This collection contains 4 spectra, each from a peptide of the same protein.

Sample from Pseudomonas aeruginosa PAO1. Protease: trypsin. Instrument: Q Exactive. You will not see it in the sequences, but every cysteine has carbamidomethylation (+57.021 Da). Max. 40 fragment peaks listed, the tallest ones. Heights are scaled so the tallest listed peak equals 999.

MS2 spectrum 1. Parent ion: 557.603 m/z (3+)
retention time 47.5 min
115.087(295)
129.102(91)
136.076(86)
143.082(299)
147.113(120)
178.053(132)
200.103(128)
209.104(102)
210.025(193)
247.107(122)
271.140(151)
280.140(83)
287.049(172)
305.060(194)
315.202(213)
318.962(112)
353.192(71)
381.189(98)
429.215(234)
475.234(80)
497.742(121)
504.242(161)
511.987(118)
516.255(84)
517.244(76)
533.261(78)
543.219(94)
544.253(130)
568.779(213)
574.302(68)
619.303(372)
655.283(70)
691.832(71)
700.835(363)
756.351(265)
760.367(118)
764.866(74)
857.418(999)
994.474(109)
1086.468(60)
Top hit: AAQYTAAHPGEVCPAK
Confidence in the match: 0.99
Ion assignments: 857.418: y8 | 619.303: y12²⁺ | 700.835: y13²⁺ | 143.082: b2 | 115.087: a2 | 756.351: y14-NH3²⁺ | 429.215: y8²⁺ | 315.202: y3 | 568.779: y11²⁺ | 271.140: b3 | 200.103: int(AQ) | 497.742: y9²⁺ | 147.113: y1 | 760.367: y7 | 994.474: y9 | 209.104: int(AH) | 381.189: int(TAAH) | 543.219: int(PGEVC) | 129.102: y1-H2O | 136.076: Y immonium | 280.140: int(AAH) | 475.234: y4 | 533.261: y10²⁺ | 517.244: b5-H2O | 764.866: y14²⁺ | 691.832: y13-H2O²⁺ | 574.302: y5

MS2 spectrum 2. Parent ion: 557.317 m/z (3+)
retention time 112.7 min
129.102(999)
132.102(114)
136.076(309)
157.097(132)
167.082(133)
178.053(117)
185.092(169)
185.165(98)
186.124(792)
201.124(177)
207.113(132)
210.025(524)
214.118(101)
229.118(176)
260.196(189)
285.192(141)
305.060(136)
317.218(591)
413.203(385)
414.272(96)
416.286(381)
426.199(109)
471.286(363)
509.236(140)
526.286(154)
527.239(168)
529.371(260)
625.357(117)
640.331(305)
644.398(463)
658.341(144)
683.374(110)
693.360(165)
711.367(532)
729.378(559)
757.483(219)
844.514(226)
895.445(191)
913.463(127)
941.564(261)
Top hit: EGEKTLAPSLDLVGKI
Confidence in the match: 0.99
Ion assignments: 129.102: int(VG-CO) | 186.124: int(GK) | 317.218: y3 | 729.378: b7 | 711.367: b7-H2O | 644.398: y6 | 413.203: int(PSLD) | 416.286: y4 | 471.286: y9²⁺ | 640.331: b6-H2O | 941.564: y9 | 529.371: y5 | 844.514: y8 | 757.483: y7 | 895.445: b9-H2O | 260.196: y2 | 201.124: int(SL) | 229.118: int(LD) | 185.092: int(PS) | 526.286: int(PSLDL) | 658.341: b6 | 285.192: int(VGK) | 167.082: int(PS-H2O) | 157.097: int(VG) | 913.463: b9 | 625.357: int(PSLDLV) | 132.102: y1 | 426.199: b4-H2O | 414.272: int(KTLA)

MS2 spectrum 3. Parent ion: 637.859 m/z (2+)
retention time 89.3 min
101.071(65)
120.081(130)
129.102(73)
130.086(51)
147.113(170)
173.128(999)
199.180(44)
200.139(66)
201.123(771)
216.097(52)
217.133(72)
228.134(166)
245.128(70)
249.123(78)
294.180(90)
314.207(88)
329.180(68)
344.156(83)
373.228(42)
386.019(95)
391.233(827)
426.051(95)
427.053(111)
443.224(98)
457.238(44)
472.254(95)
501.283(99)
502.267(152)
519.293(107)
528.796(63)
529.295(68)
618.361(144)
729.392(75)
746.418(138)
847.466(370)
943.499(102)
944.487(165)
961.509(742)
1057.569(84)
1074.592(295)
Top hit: SLINTQVQPFK
Confidence in the match: 0.99
Ion assignments: 173.128: a2 | 391.233: y3 | 201.123: b2 | 961.509: y8 | 847.466: y7 | 1074.592: y9 | 147.113: y1 | 228.134: int(IN) | 944.487: y8-NH3 | 502.267: y4-NH3 | 618.361: y5 | 746.418: y6 | 120.081: F immonium | 519.293: y4 | 943.499: y8-H2O | 501.283: y4-H2O | 443.224: int(NTQV) | 472.254: y8-H2O²⁺ | 294.180: y2 | 314.207: b3 | 1057.569: y9-NH3 | 344.156: int(NTQ) | 729.392: y6-NH3 | 129.102: y1-H2O | 217.133: int(PF-CO) | 245.128: int(PF) | 529.295: b5 | 329.180: int(INT) | 200.139: int(IN-CO) | 101.071: Q immonium | 528.796: y9-H2O²⁺ | 216.097: int(NT) | 130.086: y1-NH3 | 457.238: int(INTQ)

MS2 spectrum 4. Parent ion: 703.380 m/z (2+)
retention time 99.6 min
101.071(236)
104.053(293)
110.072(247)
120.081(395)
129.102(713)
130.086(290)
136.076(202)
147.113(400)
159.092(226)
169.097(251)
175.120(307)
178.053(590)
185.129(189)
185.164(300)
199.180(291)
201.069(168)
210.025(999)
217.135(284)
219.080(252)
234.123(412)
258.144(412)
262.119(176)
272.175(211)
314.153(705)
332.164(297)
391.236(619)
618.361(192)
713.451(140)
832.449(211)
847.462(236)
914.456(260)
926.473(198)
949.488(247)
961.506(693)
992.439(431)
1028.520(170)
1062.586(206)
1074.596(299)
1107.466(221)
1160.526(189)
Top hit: MSLINTQVQPFK
Confidence in the match: 0.99
Ion assignments: 129.102: y1-H2O | 314.153: b3-H2O | 961.506: y8 | 391.236: y3 | 147.113: y1 | 120.081: F immonium | 1074.596: y9 | 332.164: b3 | 104.053: M immonium | 130.086: y1-NH3 | 219.080: b2 | 847.462: y7 | 101.071: Q immonium | 618.361: y5 | 201.069: b2-H2O

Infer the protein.
Alkyl hydroperoxide reductase C (ahpC, Q02UU0).

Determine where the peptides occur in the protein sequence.
MSLINTQVQPFK (1-12), SLINTQVQPFK (2-12), AAQYTAAHPGEVCPAK (154-169), EGEKTLAPSLDLVGKI (172-187).

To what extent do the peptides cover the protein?
Sequence coverage is 24% (44 of 187 residues).